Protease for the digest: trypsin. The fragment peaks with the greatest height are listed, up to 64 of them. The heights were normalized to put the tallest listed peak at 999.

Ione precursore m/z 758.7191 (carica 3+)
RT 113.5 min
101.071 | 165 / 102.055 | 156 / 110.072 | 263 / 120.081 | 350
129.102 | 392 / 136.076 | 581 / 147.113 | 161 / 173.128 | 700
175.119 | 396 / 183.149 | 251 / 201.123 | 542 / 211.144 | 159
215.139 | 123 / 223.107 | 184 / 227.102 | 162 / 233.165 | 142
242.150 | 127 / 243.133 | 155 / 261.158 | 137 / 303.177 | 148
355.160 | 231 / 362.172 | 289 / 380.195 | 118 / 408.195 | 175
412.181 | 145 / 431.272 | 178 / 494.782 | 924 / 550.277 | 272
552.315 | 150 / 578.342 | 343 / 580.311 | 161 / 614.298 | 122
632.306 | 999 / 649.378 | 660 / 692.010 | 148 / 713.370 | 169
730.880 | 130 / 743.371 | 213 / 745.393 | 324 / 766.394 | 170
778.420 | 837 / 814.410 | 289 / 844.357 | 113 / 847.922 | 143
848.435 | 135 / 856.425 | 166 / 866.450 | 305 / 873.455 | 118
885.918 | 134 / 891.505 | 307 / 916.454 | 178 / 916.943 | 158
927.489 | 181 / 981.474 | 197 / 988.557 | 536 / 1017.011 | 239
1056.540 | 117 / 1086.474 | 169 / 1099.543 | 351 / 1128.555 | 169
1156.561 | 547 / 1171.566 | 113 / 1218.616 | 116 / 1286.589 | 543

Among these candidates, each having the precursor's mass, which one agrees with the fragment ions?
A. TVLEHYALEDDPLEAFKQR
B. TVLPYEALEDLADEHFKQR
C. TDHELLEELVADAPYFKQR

Result: A, TVLEHYALEDDPLEAFKQR.

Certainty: very high, 99%
Peak assignments:
101.071,Q immonium
102.055,E immonium
110.072,H immonium
120.081,F immonium
136.076,Y immonium
173.128,a2
175.119,y1
183.149,PL-CO internal
201.123,b2
211.144,PL internal
215.139,LE-CO internal
243.133,LE internal
303.177,y2
380.195,LEH internal
431.272,y3
494.782,y8^2
552.315,a5
578.342,y4
580.311,b5
649.378,y5
692.010,y17^3
730.880,y12^2
743.371,b6
766.394,y13^2
778.420,y6
814.410,b7
847.922,y14^2
891.505,y7
916.454,y15^2
927.489,b8
988.557,y8
1056.540,b9
1171.566,b10
1218.616,y10
1286.589,b11